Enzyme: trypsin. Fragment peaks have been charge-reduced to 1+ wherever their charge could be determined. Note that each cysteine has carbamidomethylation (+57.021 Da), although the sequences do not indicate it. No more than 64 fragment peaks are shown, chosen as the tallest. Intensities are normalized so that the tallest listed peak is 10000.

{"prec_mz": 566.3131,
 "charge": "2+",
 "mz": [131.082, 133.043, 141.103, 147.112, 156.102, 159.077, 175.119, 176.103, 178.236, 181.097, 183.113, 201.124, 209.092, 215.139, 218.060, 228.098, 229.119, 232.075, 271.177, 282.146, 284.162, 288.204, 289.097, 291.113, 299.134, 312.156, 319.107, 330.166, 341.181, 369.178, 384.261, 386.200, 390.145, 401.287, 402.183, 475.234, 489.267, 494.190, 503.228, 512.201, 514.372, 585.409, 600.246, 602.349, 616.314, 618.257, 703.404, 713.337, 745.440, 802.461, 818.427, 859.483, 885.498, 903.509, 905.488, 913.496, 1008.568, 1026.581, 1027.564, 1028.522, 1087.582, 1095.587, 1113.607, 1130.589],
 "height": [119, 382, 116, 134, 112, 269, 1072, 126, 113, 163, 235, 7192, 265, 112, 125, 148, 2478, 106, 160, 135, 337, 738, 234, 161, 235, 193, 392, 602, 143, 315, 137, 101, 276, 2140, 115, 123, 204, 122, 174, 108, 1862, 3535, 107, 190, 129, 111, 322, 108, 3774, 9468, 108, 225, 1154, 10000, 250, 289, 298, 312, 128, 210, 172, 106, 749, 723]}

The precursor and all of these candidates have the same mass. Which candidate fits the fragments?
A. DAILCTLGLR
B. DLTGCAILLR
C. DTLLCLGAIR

Chosen: B (DLTGCAILLR). Matched fragment ions of the b and y series: 2 for A, 11 for B and 4 for C.

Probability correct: 0.99
Interpreted peaks: 903.509 [y8], 802.461 [y7], 201.124 [a2], 745.440 [y6], 585.409 [y5], 229.119 [b2], 401.287 [y3], 514.372 [y4], 885.498 [y8-H2O], 175.119 [y1], 288.204 [y2], 330.166 [b3], 319.107 [internal-TGC], 133.043 [imm C(cam)], 369.178 [b4-H2O], 390.145 [internal-TGCA], 159.077 [internal-TG], 289.097 [internal-GCA], 312.156 [b3-H2O], 271.177 [y2-NH3], 384.261 [y3-NH3], 218.060 [internal-GC], 131.082 [internal-TG-CO], 402.183 [internal-GCAI], 215.139 [internal-LT], 618.257 [b6], 600.246 [b6-H2O], 232.075 [internal-CA]